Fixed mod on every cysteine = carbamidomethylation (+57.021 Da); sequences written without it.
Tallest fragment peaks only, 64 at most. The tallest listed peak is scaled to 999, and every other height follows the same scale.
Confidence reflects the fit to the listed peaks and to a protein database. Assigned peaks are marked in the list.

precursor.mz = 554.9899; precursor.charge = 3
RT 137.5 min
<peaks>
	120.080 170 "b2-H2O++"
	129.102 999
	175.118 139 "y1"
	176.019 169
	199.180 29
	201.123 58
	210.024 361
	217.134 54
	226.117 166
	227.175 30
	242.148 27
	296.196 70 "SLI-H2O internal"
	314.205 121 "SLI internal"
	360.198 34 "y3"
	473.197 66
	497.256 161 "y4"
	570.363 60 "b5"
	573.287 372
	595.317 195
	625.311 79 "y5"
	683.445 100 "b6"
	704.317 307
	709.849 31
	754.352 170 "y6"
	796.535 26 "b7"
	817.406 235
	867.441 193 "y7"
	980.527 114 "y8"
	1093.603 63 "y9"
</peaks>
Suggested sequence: KQSLIILLEQHGQR - 0.90
Modifications: none
Elemental formula: C73H127N23O21
Cleavages seen: 8 of 13
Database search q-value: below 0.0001
Source protein: Flagellar biosynthesis protein FlgN (PP_4396, Q88EQ7)
Measured neutral mass: 1661.948 Da
Stretches of unproven order: K1-I5, G12-Q13

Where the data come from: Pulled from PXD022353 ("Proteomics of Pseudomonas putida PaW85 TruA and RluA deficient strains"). Organism: Pseudomonas putida KT2440. Sample conditions: strain: PaW85 (KT2440 isogenic); material: whole cells; genotype: wild type; medium: M9 glucose + casamino acids; time: mid-log phase. Protease: trypsin. Acquisition was done on LTQ Orbitrap XL.